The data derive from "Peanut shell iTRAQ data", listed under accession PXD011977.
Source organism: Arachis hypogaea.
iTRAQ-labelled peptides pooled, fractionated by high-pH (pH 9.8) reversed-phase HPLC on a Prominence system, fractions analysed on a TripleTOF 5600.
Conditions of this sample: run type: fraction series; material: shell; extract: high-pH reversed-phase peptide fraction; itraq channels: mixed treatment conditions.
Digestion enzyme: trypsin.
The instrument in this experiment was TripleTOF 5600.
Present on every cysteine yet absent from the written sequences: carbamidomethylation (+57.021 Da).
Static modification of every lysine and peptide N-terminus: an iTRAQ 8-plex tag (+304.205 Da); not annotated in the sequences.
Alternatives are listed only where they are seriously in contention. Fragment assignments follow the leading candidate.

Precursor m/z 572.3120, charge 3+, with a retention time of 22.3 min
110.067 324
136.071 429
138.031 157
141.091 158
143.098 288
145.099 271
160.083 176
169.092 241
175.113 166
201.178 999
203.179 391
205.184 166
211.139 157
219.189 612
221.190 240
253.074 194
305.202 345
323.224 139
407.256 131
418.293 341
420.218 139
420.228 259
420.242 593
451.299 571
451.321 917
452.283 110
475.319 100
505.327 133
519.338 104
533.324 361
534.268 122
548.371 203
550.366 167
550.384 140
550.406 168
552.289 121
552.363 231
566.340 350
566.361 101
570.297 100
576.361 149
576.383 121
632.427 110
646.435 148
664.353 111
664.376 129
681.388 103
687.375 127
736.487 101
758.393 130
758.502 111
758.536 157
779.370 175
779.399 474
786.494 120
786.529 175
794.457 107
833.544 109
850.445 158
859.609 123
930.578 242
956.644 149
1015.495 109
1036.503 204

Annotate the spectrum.
- y1, 451.321
- y2, 566.340
- y4, 794.457
- b1, 420.242
- b2, 533.324
- b3, 664.353
- b4, 779.399
- b7, 1036.503
- a2, 505.327

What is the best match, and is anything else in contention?
DLMDAADIDK
Chance of being right: 0.99

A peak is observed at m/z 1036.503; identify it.
Assignment for m/z 1036.503: b7, i.e. the first 7 residues (DLMDAAD), charge 1+.